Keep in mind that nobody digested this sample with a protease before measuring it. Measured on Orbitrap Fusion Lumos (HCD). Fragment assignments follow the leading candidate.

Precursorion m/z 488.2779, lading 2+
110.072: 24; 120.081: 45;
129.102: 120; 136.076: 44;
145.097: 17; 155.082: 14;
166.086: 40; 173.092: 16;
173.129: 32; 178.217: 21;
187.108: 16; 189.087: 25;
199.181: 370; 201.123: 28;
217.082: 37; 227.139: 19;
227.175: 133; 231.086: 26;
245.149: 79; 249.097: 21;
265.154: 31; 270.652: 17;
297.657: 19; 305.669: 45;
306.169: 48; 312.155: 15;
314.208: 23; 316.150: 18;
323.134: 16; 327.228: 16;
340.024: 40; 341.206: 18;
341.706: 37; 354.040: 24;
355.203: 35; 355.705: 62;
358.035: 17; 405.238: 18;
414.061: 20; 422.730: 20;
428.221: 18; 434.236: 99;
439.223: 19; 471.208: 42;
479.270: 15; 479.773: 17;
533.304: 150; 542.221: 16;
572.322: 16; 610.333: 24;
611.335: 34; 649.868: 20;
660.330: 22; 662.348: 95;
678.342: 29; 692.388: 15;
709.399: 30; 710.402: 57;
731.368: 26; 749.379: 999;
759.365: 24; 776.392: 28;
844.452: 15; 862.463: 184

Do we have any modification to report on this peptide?
No, none to report.

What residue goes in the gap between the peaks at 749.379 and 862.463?
Here the gap is 113.084, a match for leucine or isoleucine (L/I) with its residue mass of 113.084.

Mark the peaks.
{"434.236": "y4+", "533.304": "y5+ +V", "662.348": "y6+ +E", "749.379": "y7+ +S", "862.463": "y8+ +L", "227.175": "b2+ +IL", "314.208": "b3+ +S", "731.368": "y7-H2O+", "844.452": "y8-H2O+", "422.730": "y8-H2O++", "611.335": "b6-H2O+", "199.181": "a2+", "479.270": "parent-H2O++", "173.129": "int LS-CO", "187.108": "int VS", "189.087": "int ST", "201.123": "int LS", "217.082": "int SE", "316.150": "int SEV", "479.773": "parent-H2O++ M+1"}

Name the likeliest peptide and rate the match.
ILSEVSTRA
Est. probability: 99%
Next best: nothing close

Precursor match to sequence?
m/z calculated: 488.2771. Resulting error: +1.6 ppm.